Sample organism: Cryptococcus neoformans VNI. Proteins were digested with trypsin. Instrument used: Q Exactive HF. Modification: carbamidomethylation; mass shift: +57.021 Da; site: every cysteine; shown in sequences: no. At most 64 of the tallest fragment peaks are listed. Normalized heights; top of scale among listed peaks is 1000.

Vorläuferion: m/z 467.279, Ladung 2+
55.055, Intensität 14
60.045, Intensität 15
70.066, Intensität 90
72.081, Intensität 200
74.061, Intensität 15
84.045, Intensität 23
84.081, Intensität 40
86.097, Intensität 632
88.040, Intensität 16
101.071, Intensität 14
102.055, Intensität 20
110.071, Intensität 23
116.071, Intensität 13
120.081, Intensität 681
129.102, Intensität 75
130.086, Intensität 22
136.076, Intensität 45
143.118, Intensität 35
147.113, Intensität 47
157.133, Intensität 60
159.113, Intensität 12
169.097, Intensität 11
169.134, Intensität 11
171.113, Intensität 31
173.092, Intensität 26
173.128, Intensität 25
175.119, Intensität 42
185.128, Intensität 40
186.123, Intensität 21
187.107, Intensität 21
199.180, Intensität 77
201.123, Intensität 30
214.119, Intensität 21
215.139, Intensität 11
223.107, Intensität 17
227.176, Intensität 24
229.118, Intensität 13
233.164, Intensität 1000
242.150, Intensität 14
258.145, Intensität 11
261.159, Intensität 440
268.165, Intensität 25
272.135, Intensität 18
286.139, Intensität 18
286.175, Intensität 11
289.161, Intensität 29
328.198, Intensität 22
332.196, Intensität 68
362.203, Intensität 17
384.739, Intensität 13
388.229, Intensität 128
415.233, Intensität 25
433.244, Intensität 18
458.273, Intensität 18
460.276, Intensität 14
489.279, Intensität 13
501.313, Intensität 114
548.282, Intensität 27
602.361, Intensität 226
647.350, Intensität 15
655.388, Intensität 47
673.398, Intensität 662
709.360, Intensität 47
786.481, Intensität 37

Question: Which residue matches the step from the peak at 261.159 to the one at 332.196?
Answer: A difference of 71.037 is observed; it matches alanine (A), residue mass 71.037.

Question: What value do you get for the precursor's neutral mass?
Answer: Multiplying (m/z − 1.00728) by 2 gives a neutral mass of 932.543 Da.

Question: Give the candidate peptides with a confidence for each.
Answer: FLATLVNR - 99%

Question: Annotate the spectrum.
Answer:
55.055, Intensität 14 [none]
60.045, Intensität 15 [none]
70.066, Intensität 90 [none]
72.081, Intensität 200 [Imm-V]
74.061, Intensität 15 [Imm-T]
84.045, Intensität 23 [none]
84.081, Intensität 40 [none]
86.097, Intensität 632 [Imm-L/I]
88.040, Intensität 16 [none]
101.071, Intensität 14 [none]
102.055, Intensität 20 [none]
110.071, Intensität 23 [none]
116.071, Intensität 13 [none]
120.081, Intensität 681 [Imm-F]
129.102, Intensität 75 [none]
130.086, Intensität 22 [none]
136.076, Intensität 45 [none]
143.118, Intensität 35 [none]
147.113, Intensität 47 [none]
157.133, Intensität 60 [int LA-28]
159.113, Intensität 12 [none]
169.097, Intensität 11 [none]
169.134, Intensität 11 [none]
171.113, Intensität 31 [none]
173.092, Intensität 26 [int AT]
173.128, Intensität 25 [none]
175.119, Intensität 42 [y1]
185.128, Intensität 40 [int LA]
186.123, Intensität 21 [int VN-28]
187.107, Intensität 21 [none]
199.180, Intensität 77 [none]
201.123, Intensität 30 [none]
214.119, Intensität 21 [int VN]
215.139, Intensität 11 [int TL]
223.107, Intensität 17 [none]
227.176, Intensität 24 [none]
229.118, Intensität 13 [none]
233.164, Intensität 1000 [a2]
242.150, Intensität 14 [none]
258.145, Intensität 11 [none]
261.159, Intensität 440 [b2]
268.165, Intensität 25 [int LAT-18]
272.135, Intensität 18 [y2-17]
286.139, Intensität 18 [none]
286.175, Intensität 11 [int LAT]
289.161, Intensität 29 [y2]
328.198, Intensität 22 [y6-18(2+)]
332.196, Intensität 68 [b3]
362.203, Intensität 17 [none]
384.739, Intensität 13 [y7-18(2+)]
388.229, Intensität 128 [y3]
415.233, Intensität 25 [b4-18]
433.244, Intensität 18 [b4]
458.273, Intensität 18 [precursor-18(2+)]
460.276, Intensität 14 [none]
489.279, Intensität 13 [none]
501.313, Intensität 114 [y4]
548.282, Intensität 27 [none]
602.361, Intensität 226 [y5]
647.350, Intensität 15 [none]
655.388, Intensität 47 [y6-18]
673.398, Intensität 662 [y6]
709.360, Intensität 47 [none]
786.481, Intensität 37 [y7]
Likely co-fragmented peptide: DGLVWGASK/2 at m/z 466.74, with 147.113 -> y1, 286.139 -> b3, 362.203 -> y4, 548.282 -> y5, 647.350 -> y6